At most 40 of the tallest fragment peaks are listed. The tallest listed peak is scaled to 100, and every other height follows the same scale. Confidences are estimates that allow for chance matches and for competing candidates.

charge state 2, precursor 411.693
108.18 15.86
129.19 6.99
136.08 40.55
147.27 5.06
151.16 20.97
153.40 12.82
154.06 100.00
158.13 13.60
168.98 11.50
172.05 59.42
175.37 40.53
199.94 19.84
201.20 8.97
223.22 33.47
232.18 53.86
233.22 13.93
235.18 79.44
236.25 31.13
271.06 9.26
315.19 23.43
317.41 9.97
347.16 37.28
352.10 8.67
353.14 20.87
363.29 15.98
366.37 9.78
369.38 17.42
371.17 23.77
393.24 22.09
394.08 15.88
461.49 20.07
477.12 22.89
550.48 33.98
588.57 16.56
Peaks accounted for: 175.37 (y1), 232.18 (y2), 347.16 (y3), 588.57 (y5), 235.18 (b2), 363.29 (b3), 158.13 (y1-NH3)
Candidate: SM(ox)QLDGR (98%)
PTMs: oxidation on M2
Elemental formula: C31H55N11O13S
Monoisotopic mass: 821.3702 Da
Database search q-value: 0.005
Observed mass: 821.371 Da
Residues the ladder does not order: S1-M2

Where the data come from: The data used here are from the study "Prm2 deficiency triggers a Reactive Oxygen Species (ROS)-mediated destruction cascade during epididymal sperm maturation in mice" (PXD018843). This one is from Mus musculus. Enzymatic digestion was performed using trypsin. Instrument and fragmentation method: LTQ Orbitrap Elite, CID. Fragment m/z values are accurate only to about 0.5.